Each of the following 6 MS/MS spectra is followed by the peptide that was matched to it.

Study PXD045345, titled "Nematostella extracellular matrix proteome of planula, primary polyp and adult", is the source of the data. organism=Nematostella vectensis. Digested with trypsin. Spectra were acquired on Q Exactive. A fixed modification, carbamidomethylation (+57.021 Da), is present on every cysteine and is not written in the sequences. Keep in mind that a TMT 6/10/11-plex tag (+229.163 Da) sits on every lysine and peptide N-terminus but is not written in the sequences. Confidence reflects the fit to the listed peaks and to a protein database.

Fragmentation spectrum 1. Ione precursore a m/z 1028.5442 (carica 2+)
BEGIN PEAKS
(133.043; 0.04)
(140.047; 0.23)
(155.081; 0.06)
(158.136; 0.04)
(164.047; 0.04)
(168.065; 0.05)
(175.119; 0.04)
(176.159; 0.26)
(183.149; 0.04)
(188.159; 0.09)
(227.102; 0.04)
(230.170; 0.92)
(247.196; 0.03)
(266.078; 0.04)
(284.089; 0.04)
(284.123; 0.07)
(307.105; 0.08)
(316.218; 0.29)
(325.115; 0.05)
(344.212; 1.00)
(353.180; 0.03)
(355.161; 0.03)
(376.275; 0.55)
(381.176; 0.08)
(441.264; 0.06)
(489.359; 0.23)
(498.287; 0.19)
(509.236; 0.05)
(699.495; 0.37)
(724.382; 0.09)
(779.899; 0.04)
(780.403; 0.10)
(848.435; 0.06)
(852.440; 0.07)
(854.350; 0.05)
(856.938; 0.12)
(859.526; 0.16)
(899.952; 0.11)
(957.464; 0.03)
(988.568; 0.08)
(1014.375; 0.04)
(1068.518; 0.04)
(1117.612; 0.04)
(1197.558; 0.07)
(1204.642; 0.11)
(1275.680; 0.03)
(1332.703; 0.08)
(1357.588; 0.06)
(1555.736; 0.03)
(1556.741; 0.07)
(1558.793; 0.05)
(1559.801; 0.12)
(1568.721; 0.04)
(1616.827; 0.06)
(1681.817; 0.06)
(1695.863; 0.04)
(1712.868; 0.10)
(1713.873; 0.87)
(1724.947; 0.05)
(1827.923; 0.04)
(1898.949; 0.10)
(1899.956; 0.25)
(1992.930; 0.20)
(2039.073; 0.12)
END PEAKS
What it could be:
* NPGPEGASEECPLLK, very strong
Ions assigned:
* 133.043 = C(cam) immonium
* 155.081 = PG internal
* 227.102 = PE internal
* 230.170 = tag ion
* 284.123 = GPE internal
* 316.218 = a1
* 344.212 = b1
* 355.161 = PEGA internal
* 376.275 = y1
* 381.176 = PGPE internal
* 441.264 = b2
* 489.359 = y2
* 498.287 = b3
* 509.236 = PGPEGA internal
* 699.495 = y4
* 724.382 = b5
* 779.899 = y12 2+
* 852.440 = b7
* 856.938 = y14 2+
* 859.526 = y5
* 988.568 = y6
* 1068.518 = b9
* 1117.612 = y7
* 1197.558 = b10
* 1204.642 = y8
* 1275.680 = y9
* 1332.703 = y10
* 1357.588 = b11
* 1558.793 = y12
* 1712.868 = y14

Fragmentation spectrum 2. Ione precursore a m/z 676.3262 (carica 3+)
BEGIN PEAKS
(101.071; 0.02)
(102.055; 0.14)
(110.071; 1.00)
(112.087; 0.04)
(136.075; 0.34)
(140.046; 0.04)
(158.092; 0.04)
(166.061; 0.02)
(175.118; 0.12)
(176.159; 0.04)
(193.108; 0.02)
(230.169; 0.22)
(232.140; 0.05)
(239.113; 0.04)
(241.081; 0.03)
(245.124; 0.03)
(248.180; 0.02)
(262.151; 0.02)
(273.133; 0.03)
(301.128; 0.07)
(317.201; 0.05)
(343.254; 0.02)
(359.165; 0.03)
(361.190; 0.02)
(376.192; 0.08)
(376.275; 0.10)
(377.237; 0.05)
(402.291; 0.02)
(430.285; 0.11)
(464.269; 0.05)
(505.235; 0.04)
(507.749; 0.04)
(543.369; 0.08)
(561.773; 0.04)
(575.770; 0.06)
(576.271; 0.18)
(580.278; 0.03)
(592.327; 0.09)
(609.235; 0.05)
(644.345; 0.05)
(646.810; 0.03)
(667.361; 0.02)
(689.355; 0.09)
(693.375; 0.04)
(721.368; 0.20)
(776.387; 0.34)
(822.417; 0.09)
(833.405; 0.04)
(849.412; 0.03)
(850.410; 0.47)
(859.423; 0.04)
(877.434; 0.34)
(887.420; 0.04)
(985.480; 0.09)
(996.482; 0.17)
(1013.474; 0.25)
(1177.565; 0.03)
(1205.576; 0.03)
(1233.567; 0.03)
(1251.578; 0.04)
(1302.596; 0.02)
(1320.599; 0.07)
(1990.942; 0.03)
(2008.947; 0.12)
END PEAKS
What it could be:
* FSQEEYHTSIAENSR, very strong
Ions assigned:
* 101.071 = Q immonium
* 102.055 = E immonium
* 110.071 = H immonium
* 112.087 = R-NH3 immonium
* 136.075 = Y immonium
* 158.092 = y1-NH3
* 175.118 = y1
* 230.169 = tag ion
* 239.113 = HT internal
* 245.124 = y2-NH3
* 262.151 = y2
* 273.133 = YH-CO internal
* 301.128 = YH internal
* 359.165 = y3-NH3
* 376.192 = y3
* 377.237 = b1
* 464.269 = b2
* 505.235 = y4
* 507.749 = y9 2+
* 575.770 = b7 2+
* 576.271 = y5
* 580.278 = y10-H2O 2+
* 592.327 = b3
* 689.355 = y6
* 693.375 = a4
* 721.368 = b4
* 776.387 = y7
* 822.417 = a5
* 850.410 = b5
* 859.423 = y8-H2O
* 877.434 = y8
* 985.480 = a6
* 996.482 = y9-H2O
* 1013.474 = b6
* 1177.565 = y10
* 1233.567 = b8-H2O
* 1251.578 = b8
* 1320.599 = b9-H2O

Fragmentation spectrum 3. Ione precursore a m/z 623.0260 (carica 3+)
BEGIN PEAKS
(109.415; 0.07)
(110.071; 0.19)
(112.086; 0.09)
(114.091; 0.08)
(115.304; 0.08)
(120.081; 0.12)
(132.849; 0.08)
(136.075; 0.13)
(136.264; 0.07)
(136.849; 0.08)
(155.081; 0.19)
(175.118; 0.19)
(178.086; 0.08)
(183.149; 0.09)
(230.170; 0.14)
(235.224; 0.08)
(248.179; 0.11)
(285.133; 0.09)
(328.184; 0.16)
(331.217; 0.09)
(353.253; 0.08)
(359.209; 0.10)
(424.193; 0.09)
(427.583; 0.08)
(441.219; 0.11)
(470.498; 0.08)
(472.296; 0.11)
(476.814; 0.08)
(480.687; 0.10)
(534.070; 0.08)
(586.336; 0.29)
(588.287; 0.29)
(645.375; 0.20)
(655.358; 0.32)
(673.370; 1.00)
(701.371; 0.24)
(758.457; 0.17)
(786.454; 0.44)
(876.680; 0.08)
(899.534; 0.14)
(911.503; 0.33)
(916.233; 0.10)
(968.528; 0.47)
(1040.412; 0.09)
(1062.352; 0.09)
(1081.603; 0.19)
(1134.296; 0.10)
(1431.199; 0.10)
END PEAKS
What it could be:
* EINSIIGPLLFHER, very strong
Ions assigned:
* 110.071 = H immonium
* 112.086 = R-NH3 immonium
* 120.081 = F immonium
* 155.081 = GP internal
* 175.118 = y1
* 230.170 = tag ion
* 285.133 = FH internal
* 331.217 = a1
* 359.209 = b1
* 424.193 = y3-NH3
* 441.219 = y3
* 472.296 = b2
* 586.336 = b3
* 588.287 = y4
* 645.375 = a4
* 655.358 = b4-H2O
* 673.370 = b4
* 701.371 = y5
* 758.457 = a5
* 786.454 = b5
* 899.534 = b6
* 911.503 = y7
* 968.528 = y8
* 1081.603 = y9

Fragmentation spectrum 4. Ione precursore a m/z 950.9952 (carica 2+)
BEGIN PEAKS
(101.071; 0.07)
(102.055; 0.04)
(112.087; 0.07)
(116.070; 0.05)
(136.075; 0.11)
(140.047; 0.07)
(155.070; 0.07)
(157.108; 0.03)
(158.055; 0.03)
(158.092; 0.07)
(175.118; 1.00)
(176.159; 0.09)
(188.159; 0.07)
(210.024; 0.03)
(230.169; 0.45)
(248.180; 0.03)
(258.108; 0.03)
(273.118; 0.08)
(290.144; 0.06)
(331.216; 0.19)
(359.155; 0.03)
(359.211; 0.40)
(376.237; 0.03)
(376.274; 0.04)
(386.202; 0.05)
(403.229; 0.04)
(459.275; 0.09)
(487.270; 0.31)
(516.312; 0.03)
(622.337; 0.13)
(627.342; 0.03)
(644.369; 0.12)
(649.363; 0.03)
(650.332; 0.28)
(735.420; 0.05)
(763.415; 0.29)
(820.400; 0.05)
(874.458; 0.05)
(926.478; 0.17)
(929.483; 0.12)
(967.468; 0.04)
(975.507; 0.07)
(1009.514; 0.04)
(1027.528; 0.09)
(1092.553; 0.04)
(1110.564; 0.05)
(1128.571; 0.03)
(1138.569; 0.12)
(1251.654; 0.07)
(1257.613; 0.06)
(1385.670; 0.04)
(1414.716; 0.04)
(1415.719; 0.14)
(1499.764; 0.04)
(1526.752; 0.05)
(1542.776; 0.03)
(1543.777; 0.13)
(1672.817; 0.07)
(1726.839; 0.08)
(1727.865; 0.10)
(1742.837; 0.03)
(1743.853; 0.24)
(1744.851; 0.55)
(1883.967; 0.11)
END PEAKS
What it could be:
* EQYLYTTEQLLDR, very strong
Ions assigned:
* 101.071 = Q immonium
* 102.055 = E immonium
* 112.087 = R-NH3 immonium
* 136.075 = Y immonium
* 157.108 = y1-H2O
* 158.092 = y1-NH3
* 175.118 = y1
* 230.169 = tag ion
* 258.108 = EQ internal
* 273.118 = y2-NH3
* 290.144 = y2
* 331.216 = a1
* 359.155 = TEQ internal
* 359.211 = b1
* 386.202 = y3-NH3
* 403.229 = y3
* 459.275 = a2
* 487.270 = b2
* 516.312 = y4
* 622.337 = a3
* 627.342 = y5-NH3
* 644.369 = y5
* 650.332 = b3
* 735.420 = a4
* 763.415 = b4
* 874.458 = y7
* 926.478 = b5
* 975.507 = y8
* 1009.514 = b6-H2O
* 1027.528 = b6
* 1110.564 = b7-H2O
* 1128.571 = b7
* 1138.569 = y9
* 1251.654 = y10
* 1257.613 = b8
* 1385.670 = b9
* 1414.716 = y11
* 1542.776 = y12

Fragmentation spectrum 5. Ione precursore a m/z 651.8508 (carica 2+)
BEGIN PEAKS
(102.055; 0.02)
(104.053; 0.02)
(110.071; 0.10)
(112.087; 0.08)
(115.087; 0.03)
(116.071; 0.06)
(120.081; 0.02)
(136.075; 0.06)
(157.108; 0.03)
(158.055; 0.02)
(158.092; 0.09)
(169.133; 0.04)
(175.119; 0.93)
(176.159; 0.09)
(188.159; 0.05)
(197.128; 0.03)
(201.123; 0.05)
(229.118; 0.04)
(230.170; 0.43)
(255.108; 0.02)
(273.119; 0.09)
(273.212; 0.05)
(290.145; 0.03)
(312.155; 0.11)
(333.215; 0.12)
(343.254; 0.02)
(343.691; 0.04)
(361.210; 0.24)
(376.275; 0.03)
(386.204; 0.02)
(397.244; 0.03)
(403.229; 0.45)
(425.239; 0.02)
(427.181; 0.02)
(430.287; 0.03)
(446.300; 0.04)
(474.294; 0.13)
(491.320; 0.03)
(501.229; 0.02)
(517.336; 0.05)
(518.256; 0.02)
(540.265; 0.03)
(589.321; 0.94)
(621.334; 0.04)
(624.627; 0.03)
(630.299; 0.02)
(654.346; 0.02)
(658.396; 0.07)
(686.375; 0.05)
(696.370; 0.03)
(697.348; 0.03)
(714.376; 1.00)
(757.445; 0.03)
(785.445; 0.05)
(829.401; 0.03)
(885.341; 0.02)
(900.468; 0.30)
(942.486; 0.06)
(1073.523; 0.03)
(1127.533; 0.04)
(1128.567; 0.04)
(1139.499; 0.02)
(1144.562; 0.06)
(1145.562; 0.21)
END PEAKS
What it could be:
* MLDPVDIDR, very strong
Ions assigned:
* 104.053 = M immonium
* 112.087 = R-NH3 immonium
* 157.108 = y1-H2O
* 158.092 = y1-NH3
* 169.133 = PV-CO internal
* 175.119 = y1
* 197.128 = PV internal
* 201.123 = LD-CO internal
* 229.118 = LD internal
* 230.170 = tag ion
* 273.119 = y2-NH3
* 290.145 = y2
* 312.155 = DPV internal
* 333.215 = a1
* 361.210 = b1
* 386.204 = y3-NH3
* 403.229 = y3
* 425.239 = LDPV internal
* 427.181 = DPVD internal
* 446.300 = a2
* 474.294 = b2
* 501.229 = y4-NH3
* 518.256 = y4
* 540.265 = PVDID internal
* 589.321 = b3
* 686.375 = b4
* 696.370 = y6-H2O
* 697.348 = y6-NH3
* 714.376 = y6
* 757.445 = a5
* 785.445 = b5
* 829.401 = y7
* 900.468 = b6
* 942.486 = y8

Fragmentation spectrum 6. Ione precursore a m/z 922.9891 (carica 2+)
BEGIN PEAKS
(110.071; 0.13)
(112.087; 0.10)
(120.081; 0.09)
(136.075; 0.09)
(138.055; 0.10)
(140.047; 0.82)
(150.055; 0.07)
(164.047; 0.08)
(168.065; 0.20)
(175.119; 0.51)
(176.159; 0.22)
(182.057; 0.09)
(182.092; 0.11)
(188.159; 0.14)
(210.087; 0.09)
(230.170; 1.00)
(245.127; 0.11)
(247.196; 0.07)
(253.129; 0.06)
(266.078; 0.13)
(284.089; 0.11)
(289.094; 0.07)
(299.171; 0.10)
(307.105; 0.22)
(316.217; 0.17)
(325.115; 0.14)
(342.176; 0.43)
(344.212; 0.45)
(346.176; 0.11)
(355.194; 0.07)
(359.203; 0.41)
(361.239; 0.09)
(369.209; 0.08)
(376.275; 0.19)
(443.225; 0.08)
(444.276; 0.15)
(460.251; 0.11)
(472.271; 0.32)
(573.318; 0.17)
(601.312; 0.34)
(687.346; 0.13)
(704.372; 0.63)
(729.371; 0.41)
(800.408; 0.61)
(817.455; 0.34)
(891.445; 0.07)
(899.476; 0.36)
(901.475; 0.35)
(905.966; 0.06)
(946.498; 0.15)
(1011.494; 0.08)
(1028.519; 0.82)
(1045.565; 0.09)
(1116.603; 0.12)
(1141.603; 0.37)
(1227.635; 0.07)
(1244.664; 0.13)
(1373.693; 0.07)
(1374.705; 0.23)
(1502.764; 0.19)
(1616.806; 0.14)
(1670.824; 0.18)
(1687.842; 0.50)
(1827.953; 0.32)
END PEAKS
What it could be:
* NQEQAVEIPFTPSR, very strong
Ions assigned:
* 112.087 = R-NH3 immonium
* 120.081 = F immonium
* 175.119 = y1
* 230.170 = tag ion
* 245.127 = PF internal
* 299.171 = QAV internal
* 316.217 = a1
* 342.176 = y3-NH3
* 344.212 = b1
* 346.176 = PFT internal
* 359.203 = y3
* 443.225 = y4-NH3
* 444.276 = a2
* 460.251 = y4
* 472.271 = b2
* 573.318 = a3
* 601.312 = b3
* 704.372 = y6
* 729.371 = b4
* 800.408 = b5
* 817.455 = y7
* 899.476 = b6
* 946.498 = y8
* 1011.494 = b7-NH3
* 1028.519 = b7
* 1045.565 = y9
* 1116.603 = y10
* 1141.603 = b8
* 1227.635 = y11-NH3
* 1244.664 = y11
* 1373.693 = y12